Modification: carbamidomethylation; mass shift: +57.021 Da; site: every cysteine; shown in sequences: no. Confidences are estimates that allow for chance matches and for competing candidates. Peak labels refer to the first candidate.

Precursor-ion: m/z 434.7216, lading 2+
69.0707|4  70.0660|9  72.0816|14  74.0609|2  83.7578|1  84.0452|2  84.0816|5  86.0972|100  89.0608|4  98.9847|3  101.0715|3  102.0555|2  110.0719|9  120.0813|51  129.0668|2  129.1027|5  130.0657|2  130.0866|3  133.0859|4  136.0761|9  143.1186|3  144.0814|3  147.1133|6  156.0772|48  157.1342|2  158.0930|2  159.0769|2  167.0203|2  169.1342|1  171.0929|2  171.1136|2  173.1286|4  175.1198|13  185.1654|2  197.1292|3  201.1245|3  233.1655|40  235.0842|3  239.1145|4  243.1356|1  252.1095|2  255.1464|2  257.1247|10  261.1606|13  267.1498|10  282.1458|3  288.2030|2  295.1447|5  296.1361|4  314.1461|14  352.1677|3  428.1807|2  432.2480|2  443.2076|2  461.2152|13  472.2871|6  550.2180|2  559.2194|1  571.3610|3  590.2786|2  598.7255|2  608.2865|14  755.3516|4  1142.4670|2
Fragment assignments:
y1 156.0772
y2 257.1247
y3 314.1461
y4 461.2152
y5 608.2865
y6 755.3516
b2 261.1606
y2-H2O 239.1145
y3-H2O 296.1361
y4-H2O 443.2076
y5-H2O 590.2786
a2 233.1655
internal GT 159.0769
internal FF-CO 267.1498
internal FF 295.1447
internal FFG 352.1677
imm(T) 74.0609
imm(L/I) 86.0972
imm(H) 110.0719
imm(F) 120.0813
Possible identities:
* IFFFGTH (prob. 0.99)
Modifications: none; Precursor error: +0.8 ppm; Share of listed intensity explained: 69%; Bonds covered: 6 of 6; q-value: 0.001; Species: Sordaria macrospora; Termini: one end was not made by the enzyme; Stretches of unproven order: none

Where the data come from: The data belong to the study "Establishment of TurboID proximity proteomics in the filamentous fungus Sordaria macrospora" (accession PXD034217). Organism(s): Sordaria macrospora. Sample conditions: material: mycelium; medium: Sordaria Westergaard's medium with 50 nM biotin and 40 mg/L arginine; time: 4 days growth; treatment: biotin boost 10 µM, 30 min; extract: biotin affinity purification (Strep-Tactin). Digestion protease: trypsin. The experiment used Q Exactive HF as its mass spectrometer. Where isotope peaks gave a fragment's charge, it was converted to its singly charged m/z.